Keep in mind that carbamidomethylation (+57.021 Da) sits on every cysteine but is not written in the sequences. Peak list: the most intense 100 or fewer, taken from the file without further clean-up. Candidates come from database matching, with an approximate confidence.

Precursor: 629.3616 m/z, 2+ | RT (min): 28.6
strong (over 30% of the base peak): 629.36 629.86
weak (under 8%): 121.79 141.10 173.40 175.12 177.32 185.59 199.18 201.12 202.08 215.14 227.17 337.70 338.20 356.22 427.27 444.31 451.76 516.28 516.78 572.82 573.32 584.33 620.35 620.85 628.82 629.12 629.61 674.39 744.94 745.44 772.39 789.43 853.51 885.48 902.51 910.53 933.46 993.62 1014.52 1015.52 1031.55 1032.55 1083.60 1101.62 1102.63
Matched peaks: 175.12: y1; 444.31: y3; 674.39: y5; 337.70: y5++; 789.43: y6; 902.51: y7; 451.76: y7++; 1031.55: y8; 516.28: y8++; 572.82: y9++; 227.17: b2; 356.22: b3; 584.33: b5; 1083.60: b9; 427.27: y3-NH3; 772.39: y6-NH3; 885.48: y7-NH3; 1014.52: y8-NH3; 199.18: a2; 620.35: parent-H2O++; 629.36: parent++; 338.20: y5++ M+1; 516.78: y8++ M+1; 573.32: y9++ M+1; 620.85: parent-H2O++ M+1; 629.86: parent++ M+1; 1015.52: y8-NH3 M+1; 1032.55: y8 M+1
Plausible peptides: {"LLELDTELRR": "very high, 99%"}
Precursor error: -0.2 ppm
Explained intensity: 92%
Cleavages seen: 7 of 9
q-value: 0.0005
Protein: Serine--tRNA ligase (serS, A0A0D8FR43)
Protein's organism: Ferrimicrobium acidiphilum
Order taken from the database: T6-E7, L8-R9

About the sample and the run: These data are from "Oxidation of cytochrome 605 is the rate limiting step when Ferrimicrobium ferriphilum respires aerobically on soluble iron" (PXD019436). The origin of the sample is Ferrimicrobium acidiphilum DSM 19497. Experimental condition: run type: fraction series; strain: DSM 19497; material: cells; fraction: basic reverse phase fraction 09. The enzyme used for digestion was trypsin. How were the spectra acquired? On Orbitrap Fusion, using HCD.